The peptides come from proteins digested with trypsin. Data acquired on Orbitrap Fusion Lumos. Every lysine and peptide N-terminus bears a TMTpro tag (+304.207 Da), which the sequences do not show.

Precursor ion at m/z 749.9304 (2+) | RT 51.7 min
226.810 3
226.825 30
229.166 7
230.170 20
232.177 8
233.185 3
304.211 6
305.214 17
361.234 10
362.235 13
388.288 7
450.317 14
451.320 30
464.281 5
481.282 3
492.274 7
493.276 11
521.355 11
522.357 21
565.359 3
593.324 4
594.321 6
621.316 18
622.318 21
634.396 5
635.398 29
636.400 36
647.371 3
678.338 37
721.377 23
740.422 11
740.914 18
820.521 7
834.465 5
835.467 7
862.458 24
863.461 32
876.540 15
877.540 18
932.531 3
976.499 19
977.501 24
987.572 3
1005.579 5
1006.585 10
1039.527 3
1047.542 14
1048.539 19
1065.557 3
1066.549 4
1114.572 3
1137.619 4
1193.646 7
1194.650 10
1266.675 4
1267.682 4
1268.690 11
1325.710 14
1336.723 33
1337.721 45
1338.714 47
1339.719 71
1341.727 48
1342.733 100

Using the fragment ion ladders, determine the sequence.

Precursor (2+) at m/z 749.9304: neutral mass 1497.846 Da.

The y ions, taken from the C-terminus, build up from water plus a proton (19.018):
y1 451.320: +432.302 = K(+304.21)
y2 522.357: +71.037 = A
y3 636.400: +114.043 = N
y5 820.521: +184.121 = a mass that would fit A + L/I
y6 877.540: +57.019 = G
y7 1006.585: +129.045 = E
y8 1137.619: +131.034 = M
What remains between the final y ion and the whole peptide (MH+)? 361.23 = G with the terminal +304.21

The b series goes from the N-terminus, and its starting value is a proton (1.007):
b1 362.235: +361.228 = G with the terminal +304.21
b2 493.276: +131.041 = M
b3 622.318: +129.042 = E
b? 863.461: +241.143 = a mass that would fit L/I + Q
b? 977.501: +114.040 = N
b? 1048.539: +71.038 = A
How far from the last b ion to MH+ minus water? 432.30 = K(+304.21)

Result: GMEG[184.121 Da]NAK, incomplete where a mass is shown.

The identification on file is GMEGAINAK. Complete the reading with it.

184.121 Da is AI, whose residues add up to 184.121.
Peptide mass: 1497.847 Da (calculated).

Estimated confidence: 0.99
Explained peaks: 305.21 [intact tag] | 362.24 [b1+] | 451.32 [y1+] | 493.28 [b2+] | 522.36 [y2+] | 594.32 [a3+] | 622.32 [b3+] | 636.40 [y3+] | 820.52 [y5+] | 835.47 [a6+] | 863.46 [b6+] | 877.54 [y6+] | 977.50 [b7+] | 1006.59 [y7+] | 1048.54 [b8+] | 1137.62 [y8+]